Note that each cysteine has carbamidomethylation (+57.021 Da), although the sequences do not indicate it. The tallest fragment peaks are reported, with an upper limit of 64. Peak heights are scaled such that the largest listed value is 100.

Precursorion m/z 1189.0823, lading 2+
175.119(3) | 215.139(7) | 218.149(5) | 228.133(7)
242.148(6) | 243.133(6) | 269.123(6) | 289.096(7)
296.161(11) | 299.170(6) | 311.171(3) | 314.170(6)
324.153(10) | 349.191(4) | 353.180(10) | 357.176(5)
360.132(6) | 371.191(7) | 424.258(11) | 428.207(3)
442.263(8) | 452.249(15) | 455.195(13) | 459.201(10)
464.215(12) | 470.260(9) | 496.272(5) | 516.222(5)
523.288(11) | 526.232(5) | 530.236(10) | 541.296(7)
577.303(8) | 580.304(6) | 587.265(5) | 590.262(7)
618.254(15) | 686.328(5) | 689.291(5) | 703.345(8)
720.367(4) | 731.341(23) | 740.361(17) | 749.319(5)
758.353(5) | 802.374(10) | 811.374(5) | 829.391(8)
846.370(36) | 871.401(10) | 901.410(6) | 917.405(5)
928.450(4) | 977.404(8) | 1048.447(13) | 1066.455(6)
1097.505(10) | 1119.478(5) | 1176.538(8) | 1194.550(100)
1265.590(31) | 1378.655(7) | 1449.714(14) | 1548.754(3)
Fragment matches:
  218.149 y2 +AK
  349.191 y3 +M
  464.215 y4 +D
  577.303 y5 +I
  740.361 y6 +Y
  871.401 y7 +M
  1097.505 y9 +PE
  1194.550 y10 +P
  1265.590 y11 +A
  1378.655 y12 +I
  1449.714 y13 +A
  1548.754 y14 +V
  243.133 b2 +EL
  314.170 b3 +A
  371.191 b4 +G
  470.260 b5 +V
  541.296 b6 +A
  758.353 b8 +GC
  829.391 b9 +A
  928.450 b10 +V
  1176.538 y10-H2O
  296.161 b3-H2O
  353.180 b4-H2O
  452.249 b5-H2O
  523.288 b6-H2O
  580.304 b7-H2O
  811.374 b9-H2O
  215.139 a2
  442.263 a5
  228.133 AGV internal
  242.148 LAG internal
  289.096 AGC internal
  299.170 AGVA internal
  324.153 PPE internal
  360.132 AGCA internal
  455.195 PPEM internal
  618.254 PPEMY internal
  731.341 PPEMYI internal
  749.319 PEMYID internal
Ranking: {"ELAGVAGCAVAIAPPEMYIDMAK": "high, 99%"}
Chemical formula: C104H169N25O32S3
Bonds covered: 18 of 22
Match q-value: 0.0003
Measured neutral mass: 2376.150 Da
Residues the ladder does not order: E1-L2, G7-C8, P15-E16, A22-K23

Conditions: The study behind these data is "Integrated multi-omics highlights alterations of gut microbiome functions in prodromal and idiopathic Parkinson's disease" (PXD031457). Conditions of this sample: organism: human gut metagenome; material: feces. Digest: trypsin. What were the spectra measured on? Q Exactive HF.